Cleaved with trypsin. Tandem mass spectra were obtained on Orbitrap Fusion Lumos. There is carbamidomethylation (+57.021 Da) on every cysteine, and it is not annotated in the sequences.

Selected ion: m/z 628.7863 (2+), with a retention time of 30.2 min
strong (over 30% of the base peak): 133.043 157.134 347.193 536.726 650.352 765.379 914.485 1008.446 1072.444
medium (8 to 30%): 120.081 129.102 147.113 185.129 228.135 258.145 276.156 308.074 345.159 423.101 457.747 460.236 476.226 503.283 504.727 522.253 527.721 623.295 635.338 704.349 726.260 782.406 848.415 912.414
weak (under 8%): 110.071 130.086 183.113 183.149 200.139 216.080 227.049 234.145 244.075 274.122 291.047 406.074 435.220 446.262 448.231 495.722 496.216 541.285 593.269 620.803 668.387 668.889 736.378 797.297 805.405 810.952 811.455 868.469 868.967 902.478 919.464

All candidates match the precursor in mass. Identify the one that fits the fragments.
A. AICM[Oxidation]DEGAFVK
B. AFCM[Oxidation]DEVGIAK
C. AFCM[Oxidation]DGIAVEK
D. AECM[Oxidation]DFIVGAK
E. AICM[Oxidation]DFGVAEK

E; AICM[Oxidation]DFGVAEK.

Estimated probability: 0.99
Interpreted peaks: 157.134 [a2+]; 536.726 [y9++]; 1072.444 [y9+]; 765.379 [y7+]; 1008.446 [y9-CH4SO+]; 347.193 [y3+]; 133.043 [imm(C(cam))]; 650.352 [y6+]; 503.283 [y5+]; 228.135 [int. GVA]; 912.414 [y8+]; 147.113 [y1+]; 185.129 [b2+]; 848.415 [y8-CH4SO+]; 129.102 [y1-H2O+]; 504.727 [y9-CH4SO++]; 527.721 [y9-H2O++]; 423.101 [int. CM[Oxidation]D]; 120.081 [imm(F)]; 276.156 [y2+]; 258.145 [y2-H2O+]; 345.159 [b3+]; 308.074 [int. CM[Oxidation]]; 130.086 [y1-NH3+]; 446.262 [y4+]; 274.122 [int. IC]; 593.269 [y10++]